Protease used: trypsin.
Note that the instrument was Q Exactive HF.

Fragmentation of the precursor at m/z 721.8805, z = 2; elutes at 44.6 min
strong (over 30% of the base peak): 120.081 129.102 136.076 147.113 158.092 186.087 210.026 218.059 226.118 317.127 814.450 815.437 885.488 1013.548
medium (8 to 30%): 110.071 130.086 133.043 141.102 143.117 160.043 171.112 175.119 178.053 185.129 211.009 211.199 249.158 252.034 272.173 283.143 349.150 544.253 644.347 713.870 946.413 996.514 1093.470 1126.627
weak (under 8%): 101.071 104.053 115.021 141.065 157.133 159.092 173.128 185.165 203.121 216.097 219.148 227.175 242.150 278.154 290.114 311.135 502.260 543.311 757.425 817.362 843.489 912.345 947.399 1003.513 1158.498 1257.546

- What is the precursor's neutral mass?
  Result 1441.746 Da; calc: (m/z − 1.00728) × 2.

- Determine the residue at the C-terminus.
  Arginine, written R.

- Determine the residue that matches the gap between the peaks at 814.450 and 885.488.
  The interval measures 71.038 and matches alanine (A), residue mass 71.037.

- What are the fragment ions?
  175.119 y_1+ | 644.347 y_6+ | 757.425 y_7+ | 814.450 y_8+ | 885.488 y_9+ | 1013.548 y_10+ | 1126.627 y_11+ | 218.059 b_2+ | 317.127 b_3+ | 158.092 y_1-NH3+ | 996.514 y_10-NH3+ | 242.150 int(AGL) | 101.071 Q immonium | 133.043 C(cam) immonium

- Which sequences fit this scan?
  GC(cam)VIQAGLGQNVAR
Match confidence: secure, 99%

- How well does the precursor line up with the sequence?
  Taking 721.8803 as the calculated m/z, the error equals +0.3 ppm.

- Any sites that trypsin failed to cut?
  It has none.

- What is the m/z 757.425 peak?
  m/z 757.425 is labelled y_7+, which refers to the last 7 residues (LGQNVAR), charge 1+.

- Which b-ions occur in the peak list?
  b2 and b3.